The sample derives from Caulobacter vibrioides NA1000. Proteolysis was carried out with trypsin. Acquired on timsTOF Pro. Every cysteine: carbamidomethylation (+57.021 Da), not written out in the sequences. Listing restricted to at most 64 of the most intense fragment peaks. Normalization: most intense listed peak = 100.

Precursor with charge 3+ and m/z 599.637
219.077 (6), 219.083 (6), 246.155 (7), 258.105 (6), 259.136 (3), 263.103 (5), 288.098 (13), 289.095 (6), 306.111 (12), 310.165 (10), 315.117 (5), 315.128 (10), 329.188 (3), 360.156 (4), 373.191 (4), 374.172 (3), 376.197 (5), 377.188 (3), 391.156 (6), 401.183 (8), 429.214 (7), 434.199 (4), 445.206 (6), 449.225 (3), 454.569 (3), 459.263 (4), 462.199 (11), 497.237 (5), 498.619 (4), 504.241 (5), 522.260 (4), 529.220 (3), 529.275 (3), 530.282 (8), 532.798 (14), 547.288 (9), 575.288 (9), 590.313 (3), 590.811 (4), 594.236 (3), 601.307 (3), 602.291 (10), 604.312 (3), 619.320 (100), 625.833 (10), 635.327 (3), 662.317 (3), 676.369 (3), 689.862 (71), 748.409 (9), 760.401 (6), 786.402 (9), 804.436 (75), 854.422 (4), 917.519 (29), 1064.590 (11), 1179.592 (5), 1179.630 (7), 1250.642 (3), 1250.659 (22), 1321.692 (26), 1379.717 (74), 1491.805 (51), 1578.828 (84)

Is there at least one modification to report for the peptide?
No modifications to list.

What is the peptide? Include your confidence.
SMSLGAADFIGKPFEAR
Estimated probability: 99%
Other candidates: none

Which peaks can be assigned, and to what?
219.077 b2+
246.155 y2+
263.103 DF internal
288.098 b3-H2O+
306.111 b3+
310.165 y5++
315.128 GAAD internal
374.172 PFE internal
401.183 b4-H2O+
445.206 PFEA internal
459.263 y8++
522.260 y4+
532.798 y9++
590.313 y10++
590.811 y10++ isotope
601.307 y5-H2O+
602.291 y5-NH3+
619.320 y5+
625.833 y11++
689.862 y13++
804.436 y7+
917.519 y8+
1064.590 y9+
1179.630 y10+
1250.659 y11+
1321.692 y12+
1491.805 y14+
1578.828 y15+